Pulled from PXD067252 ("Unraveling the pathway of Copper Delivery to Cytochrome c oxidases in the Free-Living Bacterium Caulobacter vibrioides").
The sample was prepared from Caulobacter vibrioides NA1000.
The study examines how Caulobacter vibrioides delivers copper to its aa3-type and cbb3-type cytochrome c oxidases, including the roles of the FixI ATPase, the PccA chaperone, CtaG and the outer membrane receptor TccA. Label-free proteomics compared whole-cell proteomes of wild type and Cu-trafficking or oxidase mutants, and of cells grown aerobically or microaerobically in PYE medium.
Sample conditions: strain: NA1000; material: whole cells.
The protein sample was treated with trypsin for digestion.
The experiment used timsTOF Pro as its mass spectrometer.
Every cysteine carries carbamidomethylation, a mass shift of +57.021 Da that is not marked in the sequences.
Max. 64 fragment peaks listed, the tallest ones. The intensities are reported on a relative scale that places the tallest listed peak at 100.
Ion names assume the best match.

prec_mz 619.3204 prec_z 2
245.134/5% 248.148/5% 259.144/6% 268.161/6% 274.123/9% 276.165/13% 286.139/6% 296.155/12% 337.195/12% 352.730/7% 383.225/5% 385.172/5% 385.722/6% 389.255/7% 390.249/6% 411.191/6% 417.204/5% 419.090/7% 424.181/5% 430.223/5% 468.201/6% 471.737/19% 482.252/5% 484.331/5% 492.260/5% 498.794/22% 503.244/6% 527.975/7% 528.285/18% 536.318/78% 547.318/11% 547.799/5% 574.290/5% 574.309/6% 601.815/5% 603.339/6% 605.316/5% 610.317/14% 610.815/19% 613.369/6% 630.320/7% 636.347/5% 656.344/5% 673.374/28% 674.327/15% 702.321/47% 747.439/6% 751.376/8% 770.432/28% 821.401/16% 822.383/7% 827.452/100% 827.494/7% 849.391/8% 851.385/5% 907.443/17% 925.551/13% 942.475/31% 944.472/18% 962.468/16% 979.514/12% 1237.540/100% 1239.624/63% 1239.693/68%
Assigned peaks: 259.144: y2-NH3; 268.161: a3; 276.165: y2; 286.139: int LDG; 296.155: b3; 337.195: y5++; 385.722: y6++; 389.255: y3; 411.191: b4; 468.201: b5; 471.737: y8++; 528.285: y9++; 536.318: y4; 610.317: precursor-H2O++; 610.815: precursor-NH3++; 656.344: y5-NH3; 673.374: y5; 674.327: a7; 702.321: b7; 770.432: y6; 827.452: y7; 849.391: b8; 942.475: y8; 944.472: b9-H2O; 962.468: b9
Best match: (pyro)-EALDGPHFITR, fair, 75%